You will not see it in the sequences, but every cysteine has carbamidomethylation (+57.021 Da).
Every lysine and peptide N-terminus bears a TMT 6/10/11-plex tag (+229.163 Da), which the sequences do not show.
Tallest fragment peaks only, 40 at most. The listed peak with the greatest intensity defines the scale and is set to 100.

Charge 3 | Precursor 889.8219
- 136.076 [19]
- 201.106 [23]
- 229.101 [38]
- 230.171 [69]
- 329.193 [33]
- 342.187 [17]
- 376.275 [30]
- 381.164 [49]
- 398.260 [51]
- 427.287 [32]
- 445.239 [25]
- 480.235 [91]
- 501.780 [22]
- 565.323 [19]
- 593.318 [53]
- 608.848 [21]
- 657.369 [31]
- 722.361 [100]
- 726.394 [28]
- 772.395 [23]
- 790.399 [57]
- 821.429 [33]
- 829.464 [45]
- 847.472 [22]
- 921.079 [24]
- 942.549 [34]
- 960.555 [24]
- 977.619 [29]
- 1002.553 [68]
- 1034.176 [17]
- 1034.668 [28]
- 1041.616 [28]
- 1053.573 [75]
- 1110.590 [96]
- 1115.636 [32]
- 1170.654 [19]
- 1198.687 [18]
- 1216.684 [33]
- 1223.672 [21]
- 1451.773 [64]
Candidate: AM[+15.9949]NLDVLLTPMLGPALDLNTPGR
Posterior probability: 90%
Next best: -
Error: +3.8 ppm
Backbone bonds with an ion: 10 of 22
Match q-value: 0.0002
Taxon: Rattus norvegicus
Annotated peaks: y3 at 329.193, y6 at 657.369, y7 at 772.395, y10 at 1053.573, y11 at 1110.590, y12 at 1223.672, y14 at 1451.773, y14²⁺ at 726.394, b5 at 790.399, b7 at 1002.553, b8 at 1115.636, b9 at 1216.684, PML internal at 342.187, intact tag at 230.171

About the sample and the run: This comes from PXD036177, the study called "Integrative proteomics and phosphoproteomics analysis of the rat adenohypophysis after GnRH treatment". Sampled organism(s): Rattus norvegicus. Recorded for this sample: material: adenohypophysis; multiplexed conditions: negative control and GnRH (gonadorelin) treated. The peptides result from digestion with trypsin. The instrument was Q Exactive HF, and the fragmentation method was HCD.